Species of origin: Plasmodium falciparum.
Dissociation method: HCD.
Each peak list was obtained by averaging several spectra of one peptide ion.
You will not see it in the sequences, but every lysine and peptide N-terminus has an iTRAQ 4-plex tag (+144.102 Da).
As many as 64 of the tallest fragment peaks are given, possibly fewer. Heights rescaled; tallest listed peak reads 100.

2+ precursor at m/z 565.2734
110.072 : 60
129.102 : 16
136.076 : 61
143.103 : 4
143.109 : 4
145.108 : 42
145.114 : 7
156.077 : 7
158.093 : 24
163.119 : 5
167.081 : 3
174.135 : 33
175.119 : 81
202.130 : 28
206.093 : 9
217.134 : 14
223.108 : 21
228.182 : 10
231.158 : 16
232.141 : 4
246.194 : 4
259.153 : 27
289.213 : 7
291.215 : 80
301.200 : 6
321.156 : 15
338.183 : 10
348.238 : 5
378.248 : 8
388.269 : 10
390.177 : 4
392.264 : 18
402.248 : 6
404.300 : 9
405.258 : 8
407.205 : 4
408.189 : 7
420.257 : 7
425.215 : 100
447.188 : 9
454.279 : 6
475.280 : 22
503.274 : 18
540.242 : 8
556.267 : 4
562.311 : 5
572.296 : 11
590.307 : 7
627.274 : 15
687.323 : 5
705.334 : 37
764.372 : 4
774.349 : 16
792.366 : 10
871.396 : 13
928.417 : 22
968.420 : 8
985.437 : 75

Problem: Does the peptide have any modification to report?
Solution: No modification to report.

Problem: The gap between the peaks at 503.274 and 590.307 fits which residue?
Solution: Peak-to-peak difference 87.033; matches serine (S), residue mass 87.032.

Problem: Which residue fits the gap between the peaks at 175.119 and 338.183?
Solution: Observed difference: 163.064. Matching residue: tyrosine (Y). Residue mass: 163.063.

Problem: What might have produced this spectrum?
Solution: GGPFSDSYR
Confidence in the match: secure

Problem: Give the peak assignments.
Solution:
136.076	imm. Y
145.108	tag ion
158.093	y1-NH3
174.135	a1
175.119	y1
202.130	b1
231.158	a2
259.153	b2
321.156	y2-NH3
338.183	y2
407.205	y3-H2O
408.189	y3-NH3
425.215	y3
447.188	internal PFSD
475.280	a4
503.274	b4
540.242	y4
556.267	parent-H2O^2+
562.311	a5
572.296	b5-H2O
590.307	b5
627.274	y5
687.323	b6-H2O
705.334	b6
764.372	a7
774.349	y6
792.366	b7
871.396	y7
928.417	y8

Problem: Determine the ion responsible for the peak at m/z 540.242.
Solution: The peak at m/z 540.242 comes from y4, that is, the last 4 residues (DSYR), charge 1+.